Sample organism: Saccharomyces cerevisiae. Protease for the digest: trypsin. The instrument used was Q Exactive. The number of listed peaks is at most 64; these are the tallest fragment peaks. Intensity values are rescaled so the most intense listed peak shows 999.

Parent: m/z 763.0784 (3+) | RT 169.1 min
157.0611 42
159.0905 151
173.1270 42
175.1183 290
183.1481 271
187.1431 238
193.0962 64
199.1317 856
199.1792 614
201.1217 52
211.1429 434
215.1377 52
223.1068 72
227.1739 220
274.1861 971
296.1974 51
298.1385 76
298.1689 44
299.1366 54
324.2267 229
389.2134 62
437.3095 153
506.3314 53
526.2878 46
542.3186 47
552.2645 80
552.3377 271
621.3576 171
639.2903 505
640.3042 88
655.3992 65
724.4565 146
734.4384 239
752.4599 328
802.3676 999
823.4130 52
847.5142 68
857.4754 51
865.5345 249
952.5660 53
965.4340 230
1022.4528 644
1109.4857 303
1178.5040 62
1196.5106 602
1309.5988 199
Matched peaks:
y1 +R: 175.12
y2 +V: 274.19
y3 +D: 389.21
y6 +YSY: 802.37
y7 +Y: 965.43
y8 +G: 1022.45
y9 +S: 1109.49
y10 +S: 1196.51
y11 +L: 1309.60
b2 +LI: 227.17
b3 +P: 324.23
b4 +L: 437.31
b8: 865.53
y10-18: 1178.50
a2: 199.18
int(SL-28): 173.13
int(IP-28): 183.15
int(SL): 201.12
int(IP): 211.14
int(PLILD): 552.34
Match: LIPLILDSLLSSGYYSYDVR
Confidence in the match: very high
Close rivals: none
Mods: none
Elemental formula: C107H167N23O32
Monoisotopic mass: 2286.2148 Da
Mass error: -0.6 ppm
Source protein: Polyphosphatidylinositol phosphatase INP53 (INP53, Q12271)
Organism: Saccharomyces cerevisiae
Neutral mass: 2286.213 Da